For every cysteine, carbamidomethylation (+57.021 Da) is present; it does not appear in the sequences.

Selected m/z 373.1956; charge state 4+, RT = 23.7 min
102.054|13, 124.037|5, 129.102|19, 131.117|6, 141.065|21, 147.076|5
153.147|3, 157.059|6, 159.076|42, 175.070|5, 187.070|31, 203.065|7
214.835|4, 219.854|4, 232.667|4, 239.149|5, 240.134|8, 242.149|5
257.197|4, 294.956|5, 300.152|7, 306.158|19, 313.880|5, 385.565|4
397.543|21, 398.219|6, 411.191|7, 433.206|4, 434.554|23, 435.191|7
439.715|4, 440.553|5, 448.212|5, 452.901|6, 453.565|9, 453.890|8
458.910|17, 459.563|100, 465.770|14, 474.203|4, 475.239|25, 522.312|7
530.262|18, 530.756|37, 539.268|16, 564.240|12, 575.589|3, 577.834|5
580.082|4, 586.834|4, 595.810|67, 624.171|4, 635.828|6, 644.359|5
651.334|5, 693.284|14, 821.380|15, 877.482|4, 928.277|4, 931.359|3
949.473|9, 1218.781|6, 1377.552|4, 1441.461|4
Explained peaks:
y2: 306.158
y4: 564.240
y5: 693.284
y6: 821.380
y6²⁺: 411.191
y7: 949.473
y7²⁺: 475.239
y8²⁺: 539.268
y9²⁺: 595.810
y9³⁺: 397.543
y10³⁺: 440.553
y11³⁺: 459.563
b3: 300.152
y8-H2O²⁺: 530.262
y8-NH3²⁺: 530.756
int(GE-CO): 159.076
int(GE): 187.070
int(LQ): 242.149
int(KK): 257.197
E immonium: 102.054
Candidate peptides: {"LGELQKKEEEMR": "99%"}
Theoretical neutral mass: 1488.7606 Da | Cleavages seen: 9 of 11 | Stretches of unproven order: M11-R12

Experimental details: The sample material stems from Homo sapiens. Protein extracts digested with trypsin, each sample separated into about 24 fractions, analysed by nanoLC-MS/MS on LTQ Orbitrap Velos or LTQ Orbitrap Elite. Fragmentation technique: HCD.